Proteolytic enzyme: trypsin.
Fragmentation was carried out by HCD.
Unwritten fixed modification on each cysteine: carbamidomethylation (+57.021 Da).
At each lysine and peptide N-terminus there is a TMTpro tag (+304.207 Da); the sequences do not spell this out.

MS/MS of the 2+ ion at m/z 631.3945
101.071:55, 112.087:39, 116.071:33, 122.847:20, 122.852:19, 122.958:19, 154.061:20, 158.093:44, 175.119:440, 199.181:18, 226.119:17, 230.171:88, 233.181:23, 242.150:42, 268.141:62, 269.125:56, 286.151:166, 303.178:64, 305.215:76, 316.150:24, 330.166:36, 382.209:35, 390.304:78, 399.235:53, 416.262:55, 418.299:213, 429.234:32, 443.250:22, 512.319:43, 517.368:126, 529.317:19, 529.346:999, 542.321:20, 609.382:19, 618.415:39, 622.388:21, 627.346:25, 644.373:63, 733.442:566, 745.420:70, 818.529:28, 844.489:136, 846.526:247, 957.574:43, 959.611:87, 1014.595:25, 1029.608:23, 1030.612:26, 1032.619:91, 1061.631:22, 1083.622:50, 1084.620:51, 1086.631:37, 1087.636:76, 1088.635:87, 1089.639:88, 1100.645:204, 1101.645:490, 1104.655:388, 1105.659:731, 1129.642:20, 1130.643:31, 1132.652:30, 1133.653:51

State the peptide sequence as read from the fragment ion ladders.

At charge 2+, a precursor m/z of 631.3945 gives a neutral mass of 1260.774 Da.

Stepping through the y ions from the C-terminus, beginning from water plus a proton (19.018):
y1 175.119: +156.101 = R
y2 303.178: +128.059 = Q
y3 416.262: +113.084 = L/I
y4 529.346: +113.084 = L/I
y5 644.373: +115.027 = D
y6 745.420: +101.047 = T
y7 844.489: +99.069 = V
From the final y ion to the full peptide (MH+): 417.29 = L/I with the terminal +304.21

b-ion series, N-terminus onward, starting at 1.007 (a proton):
b1 418.299: +417.292 = L/I with the terminal +304.21
b2 517.368: +99.069 = V
b3 618.415: +101.047 = T
b4 733.442: +115.027 = D
b5 846.526: +113.084 = L/I
b6 959.611: +113.085 = L/I
Last b ion to whole peptide (MH+, less water): 284.16 = tentatively Q + R, order unknown

The matched peptide is LVTDLLQR, calculated mass 1260.773 Da. The masses do not tell L from I, so that choice is not read from the ladders.

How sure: 0.99
Peak identities: y(4) at 529.35, b(4) at 733.44, y(1) at 175.12, b(5) at 846.53, b(1) at 418.30, y(2)-NH3 at 286.15, y(7) at 844.49, b(2) at 517.37, b(6) at 959.61, a(1) at 390.30, intact tag at 305.22, y(6) at 745.42, y(2) at 303.18, y(5) at 644.37, Q immonium at 101.07, y(3) at 416.26, y(3)-NH3 at 399.24, y(1)-NH3 at 158.09, y(4)-NH3 at 512.32, internal-LQ at 242.15, R-NH3 immonium at 112.09, b(3) at 618.42, internal-TDL at 330.17, internal-VTDL at 429.23, a(5) at 818.53, y(5)-NH3 at 627.35, internal-VTD at 316.15, internal-TDLL at 443.25, prec-H2O++ at 622.39